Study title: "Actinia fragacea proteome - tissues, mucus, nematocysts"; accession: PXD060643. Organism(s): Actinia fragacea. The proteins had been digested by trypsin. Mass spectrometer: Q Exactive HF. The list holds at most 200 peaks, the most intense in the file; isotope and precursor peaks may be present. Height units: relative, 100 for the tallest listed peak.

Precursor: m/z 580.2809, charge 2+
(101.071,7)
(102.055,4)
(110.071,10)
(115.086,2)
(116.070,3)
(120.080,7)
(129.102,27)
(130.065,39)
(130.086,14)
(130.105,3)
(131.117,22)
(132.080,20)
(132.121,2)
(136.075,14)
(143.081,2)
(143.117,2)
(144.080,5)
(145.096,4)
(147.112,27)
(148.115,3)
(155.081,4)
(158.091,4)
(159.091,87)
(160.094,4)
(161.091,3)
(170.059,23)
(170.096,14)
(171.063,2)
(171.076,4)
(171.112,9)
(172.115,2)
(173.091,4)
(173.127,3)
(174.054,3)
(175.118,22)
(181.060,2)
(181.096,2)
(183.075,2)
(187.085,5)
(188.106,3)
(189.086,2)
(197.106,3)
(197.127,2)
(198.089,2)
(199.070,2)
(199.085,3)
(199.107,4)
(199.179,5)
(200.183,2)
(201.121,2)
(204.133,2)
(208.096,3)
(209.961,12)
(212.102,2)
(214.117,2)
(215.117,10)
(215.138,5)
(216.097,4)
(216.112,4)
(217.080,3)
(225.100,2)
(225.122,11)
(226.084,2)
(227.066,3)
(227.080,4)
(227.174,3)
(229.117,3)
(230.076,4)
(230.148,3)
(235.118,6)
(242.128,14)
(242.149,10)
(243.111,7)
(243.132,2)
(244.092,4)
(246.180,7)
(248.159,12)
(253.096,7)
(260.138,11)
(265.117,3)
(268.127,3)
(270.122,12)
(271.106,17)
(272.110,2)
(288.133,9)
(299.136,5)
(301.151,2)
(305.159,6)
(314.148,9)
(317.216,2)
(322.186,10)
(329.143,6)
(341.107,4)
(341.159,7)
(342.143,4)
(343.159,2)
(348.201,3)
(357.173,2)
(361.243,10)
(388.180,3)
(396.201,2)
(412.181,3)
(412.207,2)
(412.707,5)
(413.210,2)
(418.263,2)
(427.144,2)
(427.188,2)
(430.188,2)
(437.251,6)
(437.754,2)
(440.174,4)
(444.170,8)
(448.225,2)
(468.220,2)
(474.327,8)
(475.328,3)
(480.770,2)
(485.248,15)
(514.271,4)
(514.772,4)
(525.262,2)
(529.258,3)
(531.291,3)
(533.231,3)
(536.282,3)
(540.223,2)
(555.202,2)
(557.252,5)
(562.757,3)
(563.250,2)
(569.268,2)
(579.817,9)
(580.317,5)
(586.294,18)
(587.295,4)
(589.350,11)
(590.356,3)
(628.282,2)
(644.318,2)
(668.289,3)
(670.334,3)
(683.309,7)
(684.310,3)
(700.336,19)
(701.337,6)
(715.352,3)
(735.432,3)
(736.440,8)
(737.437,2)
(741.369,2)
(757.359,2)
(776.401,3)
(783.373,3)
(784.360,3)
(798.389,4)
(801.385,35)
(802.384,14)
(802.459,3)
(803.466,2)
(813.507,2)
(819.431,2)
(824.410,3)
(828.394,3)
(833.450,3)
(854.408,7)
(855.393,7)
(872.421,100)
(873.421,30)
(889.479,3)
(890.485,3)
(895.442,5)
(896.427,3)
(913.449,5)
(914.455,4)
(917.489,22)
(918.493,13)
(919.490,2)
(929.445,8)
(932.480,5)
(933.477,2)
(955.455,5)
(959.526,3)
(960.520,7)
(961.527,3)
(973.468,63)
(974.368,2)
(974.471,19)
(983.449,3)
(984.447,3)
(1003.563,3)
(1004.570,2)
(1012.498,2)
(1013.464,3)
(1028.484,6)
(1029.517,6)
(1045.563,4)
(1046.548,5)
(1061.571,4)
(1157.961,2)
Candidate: WTATNTYFR (almost certain)
Mods: none; Theoretical neutral mass: 1158.5458 Da; Precursor error: +1.2 ppm; Bonds covered: 8 of 8; Observed mass: 1158.547 Da
Peaks accounted for: 120.080 (immonium F); 136.075 (immonium Y); 145.096 (internal TA-CO); 155.081 (internal TA-H2O); 158.091 (y1-NH3); 159.091 (immonium W); 160.094 (immonium W iso1); 173.091 (internal TA); 175.118 (y1); 216.097 (internal TN); 260.138 (a2); 265.117 (internal TY); 270.122 (b2-H2O); 288.133 (b2); 305.159 (y2-NH3); 322.186 (y2); 341.159 (b3-H2O); 388.180 (internal TATN); 468.220 (y3-NH3); 485.248 (y3); 569.268 (y4-NH3); 586.294 (y4); 587.295 (y4 iso1); 683.309 (y5-NH3); 684.310 (y5-NH3 iso1); 700.336 (y5); 701.337 (y5 iso1); 783.373 (y6-H2O); 784.360 (y6-NH3); 801.385 (y6); 802.384 (y6 iso1); 854.408 (y7-H2O); 855.393 (y7-NH3); 872.421 (y7); 873.421 (y7 iso1); 955.455 (y8-H2O); 973.468 (y8); 974.471 (y8 iso1)